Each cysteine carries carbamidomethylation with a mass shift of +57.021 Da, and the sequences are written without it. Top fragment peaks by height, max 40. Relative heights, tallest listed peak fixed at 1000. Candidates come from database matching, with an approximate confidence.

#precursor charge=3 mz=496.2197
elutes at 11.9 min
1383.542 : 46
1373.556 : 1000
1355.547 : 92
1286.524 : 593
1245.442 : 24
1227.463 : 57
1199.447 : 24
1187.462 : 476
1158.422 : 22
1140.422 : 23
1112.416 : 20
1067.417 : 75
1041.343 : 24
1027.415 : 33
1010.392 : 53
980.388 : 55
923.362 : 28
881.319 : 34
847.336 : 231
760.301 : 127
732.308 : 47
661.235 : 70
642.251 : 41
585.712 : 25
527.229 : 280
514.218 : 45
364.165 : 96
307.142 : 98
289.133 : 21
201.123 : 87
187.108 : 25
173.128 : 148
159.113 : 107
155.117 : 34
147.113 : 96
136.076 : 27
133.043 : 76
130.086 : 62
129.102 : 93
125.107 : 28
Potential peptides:
1) LSVCNRDDYGCK	0.99
PTMs: only the fixed ones
Explained intensity: 79%
From protein: GPI anchored serine-threonine rich protein (SMACR_06295, A0A8S8ZWL4)
Protein positions: 40-51
Species: Sordaria macrospora
Measured neutral mass: 1485.637 Da
Residues the ladder does not order: N5-D7
Assignments:
y11 1373.556
y10 1286.524
y9 1187.462
y4 527.229
a2 173.128
internal-SV-CO 159.113
y2 307.142
y1 147.113
y3 364.165
y1-H2O 129.102
y11-H2O 1355.547
b2 201.123
Imm-C(cam) 133.043
y1-NH3 130.086
y8-NH3 1010.392
y8++ 514.218
y5 642.251
y8 1027.415
Imm-Y 136.076
internal-SV 187.108
y9-NH3++ 585.712
y2-H2O 289.133

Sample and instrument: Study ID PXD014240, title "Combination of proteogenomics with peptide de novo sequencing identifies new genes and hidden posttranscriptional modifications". The sample under study is from Sordaria macrospora. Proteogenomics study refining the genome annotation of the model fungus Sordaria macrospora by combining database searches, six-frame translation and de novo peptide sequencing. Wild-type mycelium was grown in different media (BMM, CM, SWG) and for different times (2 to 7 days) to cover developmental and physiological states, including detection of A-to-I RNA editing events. enzyme=trypsin.